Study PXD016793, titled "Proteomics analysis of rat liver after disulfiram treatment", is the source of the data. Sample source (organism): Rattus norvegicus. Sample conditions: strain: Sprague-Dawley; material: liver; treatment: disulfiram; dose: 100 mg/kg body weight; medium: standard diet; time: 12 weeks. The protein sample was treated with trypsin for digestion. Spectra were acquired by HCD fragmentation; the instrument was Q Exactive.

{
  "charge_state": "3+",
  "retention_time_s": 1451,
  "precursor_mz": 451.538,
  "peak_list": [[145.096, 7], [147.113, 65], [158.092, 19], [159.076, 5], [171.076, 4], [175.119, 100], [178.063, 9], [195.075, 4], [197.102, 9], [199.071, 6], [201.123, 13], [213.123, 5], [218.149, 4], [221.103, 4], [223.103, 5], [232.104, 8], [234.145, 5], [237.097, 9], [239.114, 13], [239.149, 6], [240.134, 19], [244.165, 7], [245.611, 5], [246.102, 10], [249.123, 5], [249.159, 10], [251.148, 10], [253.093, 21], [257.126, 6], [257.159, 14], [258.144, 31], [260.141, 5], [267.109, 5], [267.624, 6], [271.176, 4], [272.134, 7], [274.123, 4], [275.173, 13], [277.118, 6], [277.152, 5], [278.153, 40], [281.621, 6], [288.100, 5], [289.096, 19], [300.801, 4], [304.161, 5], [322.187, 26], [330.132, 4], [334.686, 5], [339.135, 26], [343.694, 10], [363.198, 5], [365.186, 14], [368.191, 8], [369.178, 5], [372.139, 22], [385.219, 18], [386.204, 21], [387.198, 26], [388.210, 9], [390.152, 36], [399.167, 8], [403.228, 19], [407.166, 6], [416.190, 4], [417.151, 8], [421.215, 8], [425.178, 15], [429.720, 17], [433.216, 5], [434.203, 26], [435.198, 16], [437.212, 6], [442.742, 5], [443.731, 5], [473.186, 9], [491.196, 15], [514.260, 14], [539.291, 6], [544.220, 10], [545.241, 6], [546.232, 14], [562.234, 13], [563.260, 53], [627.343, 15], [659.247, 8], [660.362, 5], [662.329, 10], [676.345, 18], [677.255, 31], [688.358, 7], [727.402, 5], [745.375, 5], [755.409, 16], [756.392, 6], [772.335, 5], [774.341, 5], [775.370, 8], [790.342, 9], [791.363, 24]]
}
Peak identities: y1 = 147.113 | b4-H2O++ = 237.097 | b4++ = 246.102 | b2 = 253.093 | y2-H2O = 257.159 | y2-NH3 = 258.144 | y2 = 275.173 | b5++ = 281.621 | b6-H2O++ = 330.132 | b6++ = 339.135 | b3-H2O = 372.139 | y3-H2O = 385.219 | y3-NH3 = 386.204 | b3 = 390.152 | y3 = 403.228 | int C[Carbamidomethyl]QQ = 417.151 | int HTAD = 425.178 | b4-H2O = 473.186 | b4 = 491.196 | b5-H2O = 544.220 | y4-NH3 = 546.232 | b5 = 562.234 | y4 = 563.260 | b6-H2O = 659.247 | y5 = 676.345 | b6 = 677.255 | b7-H2O = 772.335 | y6-NH3 = 774.341 | b7 = 790.342 | y6 = 791.363
First choice: DHHTADLC[Carbamidomethyl]QQK [confident]
Calculated monoisotopic mass: 1351.5939 Da | Intensity explained: 43% | Protein: Protein-glutamine gamma-glutamyltransferase 2 (Tgm2, Q9WVJ6) | Location: 20-30 | Precursor neutral mass: 1351.592 Da | Residues whose order the peaks leave open: D1-H2